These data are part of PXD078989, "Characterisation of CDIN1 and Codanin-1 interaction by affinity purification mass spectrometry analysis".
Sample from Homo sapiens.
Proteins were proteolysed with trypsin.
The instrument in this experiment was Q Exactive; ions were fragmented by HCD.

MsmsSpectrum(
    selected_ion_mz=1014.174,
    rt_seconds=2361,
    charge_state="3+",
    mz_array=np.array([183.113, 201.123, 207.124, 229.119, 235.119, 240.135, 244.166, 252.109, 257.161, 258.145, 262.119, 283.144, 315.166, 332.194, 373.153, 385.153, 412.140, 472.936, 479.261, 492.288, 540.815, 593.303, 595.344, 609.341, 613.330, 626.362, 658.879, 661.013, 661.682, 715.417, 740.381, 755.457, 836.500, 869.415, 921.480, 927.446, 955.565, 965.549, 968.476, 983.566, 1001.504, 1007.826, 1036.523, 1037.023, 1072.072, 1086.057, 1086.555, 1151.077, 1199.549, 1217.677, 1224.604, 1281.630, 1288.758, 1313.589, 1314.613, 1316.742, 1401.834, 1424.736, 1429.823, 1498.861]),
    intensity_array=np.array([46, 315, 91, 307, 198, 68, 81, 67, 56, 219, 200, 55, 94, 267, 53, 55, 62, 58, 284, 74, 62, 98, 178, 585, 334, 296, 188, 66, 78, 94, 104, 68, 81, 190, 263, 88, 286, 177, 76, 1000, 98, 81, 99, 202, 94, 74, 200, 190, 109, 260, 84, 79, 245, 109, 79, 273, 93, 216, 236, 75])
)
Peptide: EVLAGRPLFPHVLC(+57.02)HN(+0.98)C(+57.02)AVEFNFGQK (confidence 60%); EVLAGRPLFPHVLC(+57.02)HNC(+57.02)AVEFNFGQK isolated at M+1 (confidence 25%)
Deamidation and a 13C precursor both add about 1 Da.
Species: Homo sapiens; Observed mass: 3039.500 Da
Explained peaks (first sequence): 201.123 a2, 207.124 PH-CO internal, 229.119 b2, 235.119 PH internal, 240.135 y4^2+, 257.161 y2-H2O, 258.145 y2-NH3, 262.119 FN internal, 315.166 y3-NH3, 332.194 y3, 479.261 y4, 492.288 b9^2+, 540.815 b10^2+, 593.303 y5, 609.341 b11^2+, 626.362 b6, 658.879 b12^2+, 715.417 b13^2+, 740.381 y6, 836.500 b8, 869.415 y7, 921.480 b16^2+, 965.549 b9-H2O, 968.476 y8, 983.566 b9, 1001.504 b17^2+, 1037.023 b18^2+, 1086.555 b19^2+, 1151.077 b20^2+, 1199.549 y10, 1217.677 b11, 1224.604 b21^2+, 1281.630 b22^2+, 1288.758 a12, 1314.613 y22^2+, 1316.742 b12, 1401.834 a13, 1429.823 b13